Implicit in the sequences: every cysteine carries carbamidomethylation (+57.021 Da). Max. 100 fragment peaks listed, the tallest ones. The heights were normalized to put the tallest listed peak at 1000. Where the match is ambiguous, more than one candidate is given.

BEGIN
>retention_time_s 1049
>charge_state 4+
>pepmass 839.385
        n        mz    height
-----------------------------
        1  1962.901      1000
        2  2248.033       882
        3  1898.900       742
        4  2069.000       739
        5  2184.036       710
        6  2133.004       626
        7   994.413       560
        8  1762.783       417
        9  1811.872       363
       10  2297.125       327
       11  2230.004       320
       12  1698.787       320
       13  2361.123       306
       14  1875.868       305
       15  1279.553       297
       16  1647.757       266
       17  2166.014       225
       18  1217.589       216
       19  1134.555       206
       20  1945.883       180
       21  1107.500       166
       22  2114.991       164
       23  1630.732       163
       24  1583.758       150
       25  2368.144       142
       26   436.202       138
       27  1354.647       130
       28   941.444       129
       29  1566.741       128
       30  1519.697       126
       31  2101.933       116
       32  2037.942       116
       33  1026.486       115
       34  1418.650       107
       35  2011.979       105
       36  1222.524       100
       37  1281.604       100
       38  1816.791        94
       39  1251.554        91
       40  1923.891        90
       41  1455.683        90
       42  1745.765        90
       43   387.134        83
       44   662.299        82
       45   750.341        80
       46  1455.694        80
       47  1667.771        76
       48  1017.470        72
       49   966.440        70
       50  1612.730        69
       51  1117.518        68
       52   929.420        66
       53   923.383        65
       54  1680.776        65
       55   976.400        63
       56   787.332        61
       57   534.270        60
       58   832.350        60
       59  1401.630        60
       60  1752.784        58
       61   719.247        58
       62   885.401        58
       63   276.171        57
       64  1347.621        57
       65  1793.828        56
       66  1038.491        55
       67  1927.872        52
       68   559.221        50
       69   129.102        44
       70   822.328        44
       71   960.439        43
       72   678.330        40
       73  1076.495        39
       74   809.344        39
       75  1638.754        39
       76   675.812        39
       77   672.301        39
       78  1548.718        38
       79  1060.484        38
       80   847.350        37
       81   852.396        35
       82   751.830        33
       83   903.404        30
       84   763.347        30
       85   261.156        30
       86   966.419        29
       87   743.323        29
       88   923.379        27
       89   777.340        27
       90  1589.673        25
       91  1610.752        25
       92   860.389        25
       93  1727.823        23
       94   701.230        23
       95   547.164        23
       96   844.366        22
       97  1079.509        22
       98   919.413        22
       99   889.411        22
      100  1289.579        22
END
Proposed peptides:
* FKCPECTAIDGLSLDQTHM[Oxidation]VERSECINK [near certain]
Calculated mass: 3353.5149 Da | Explained intensity: 81% | Backbone bonds with an ion: 20 of 27 | From protein: Exostosin-2 (EXT2, Q93063) | Position in protein: 652-679 | Organism: Homo sapiens | Precursor neutral mass: 3353.511 Da | Order not shown by the fragments: F1-K2, P4-E5, V20-R22, S23-E24, C25-I26, N27-K28
Fragment annotation:
| m/z | ion |
|---|---|
| 261.156 | y2 +NK |
| 534.270 | y4 +CI |
| 750.341 | y6 +SE |
| 1134.555 | y9 +VER |
| 1281.604 | y10 +M[Oxidation] |
| 1418.650 | y11 +H |
| 1519.697 | y12 +T |
| 1647.757 | y13 +Q |
| 1762.783 | y14 +D |
| 1875.868 | y15 +L |
| 1962.901 | y16 +S |
| 1038.491 | y17^2 +L |
| 2133.004 | y18 +G |
| 2248.033 | y19 +D |
| 2361.123 | y20 +I |
| 276.171 | b2 +FK |
| 436.202 | b3 +C |
| 662.299 | b5 +PE |
| 822.328 | b6 +C |
| 923.379 | b7 +T |
| 994.413 | b8 +A |
| 1107.500 | b9 +I |
| 1222.524 | b10 +D |
| 1279.553 | b11 +G |
| 129.102 | y1-H2O |
| 889.411 | y7-NH3 |
| 1017.470 | y8-H2O |
| 1217.589 | y10-CH4SO |
| 1354.647 | y11-CH4SO |
| 1401.630 | y11-NH3 |
| 1455.694 | y12-CH4SO |
| 1583.758 | y13-CH4SO |
| 1630.732 | y13-NH3 |
| 1698.787 | y14-CH4SO |
| 1745.765 | y14-NH3 |
| 1811.872 | y15-CH4SO |
| 1898.900 | y16-CH4SO |
| 1945.883 | y16-NH3 |
| 2011.979 | y17-CH4SO |
| 2069.000 | y18-CH4SO |
| 2114.991 | y18-H2O |
| 2184.036 | y19-CH4SO |
| 2230.004 | y19-H2O |
| 2297.125 | y20-CH4SO |
| 2368.144 | y21-CH4SO |
| 976.400 | b8-H2O |
| 966.419 | a8 |
| 1251.554 | a11 |
| 387.134 | internal-CPE |
| 547.164 | internal-CPEC |
| 559.221 | internal-PECTA |
| 672.301 | internal-PECTAI |

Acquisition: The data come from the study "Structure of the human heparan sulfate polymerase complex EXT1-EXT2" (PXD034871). Material from Homo sapiens was analysed. The sample: strain: FreeStyle 293-F; material: purified recombinant protein complex (EXT1-EXT2); genotype: co-expression of N-terminally truncated EXT1 and EXT2 (His-tagged, secreted); extract: in-gel trypsin digest. The proteins underwent trypsin digestion. The mass spectrometer was Q Exactive.